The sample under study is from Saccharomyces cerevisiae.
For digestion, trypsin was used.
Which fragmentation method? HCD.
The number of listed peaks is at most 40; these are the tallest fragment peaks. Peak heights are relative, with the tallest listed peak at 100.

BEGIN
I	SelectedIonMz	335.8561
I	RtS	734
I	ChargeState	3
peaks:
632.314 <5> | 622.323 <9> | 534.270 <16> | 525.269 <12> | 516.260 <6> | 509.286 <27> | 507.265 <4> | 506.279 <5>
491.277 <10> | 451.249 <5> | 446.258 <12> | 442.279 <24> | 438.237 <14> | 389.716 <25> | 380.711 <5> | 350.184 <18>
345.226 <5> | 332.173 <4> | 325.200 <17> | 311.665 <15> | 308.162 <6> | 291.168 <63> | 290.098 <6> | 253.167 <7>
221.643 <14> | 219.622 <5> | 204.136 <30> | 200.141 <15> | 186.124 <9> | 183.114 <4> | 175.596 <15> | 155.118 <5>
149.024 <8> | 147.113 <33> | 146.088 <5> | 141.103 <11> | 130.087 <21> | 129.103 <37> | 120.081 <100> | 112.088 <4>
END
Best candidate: NIRPSFSGK
Match confidence: confident, 99%
Could also be: none in contention
Modified residues: none | Intensity explained: 65% | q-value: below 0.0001 | Species: Saccharomyces cerevisiae | Order not shown by the fragments: none
Peak identities:
| m/z | ion |
|---|---|
| 112.09 | imm(R-NH3) |
| 120.08 | imm(F) |
| 129.10 | y1-H2O |
| 130.09 | y1-NH3 |
| 146.09 | y3(2+) |
| 147.11 | y1 |
| 186.12 | y2-H2O |
| 200.14 | a2 |
| 204.14 | y2 |
| 219.62 | y4(2+) |
| 291.17 | y3 |
| 311.67 | y6(2+) |
| 380.71 | y7-H2O(2+) |
| 389.72 | y7(2+) |
| 438.24 | y4 |
| 446.26 | y8(2+) |
| 525.27 | y5 |
| 622.32 | y6 |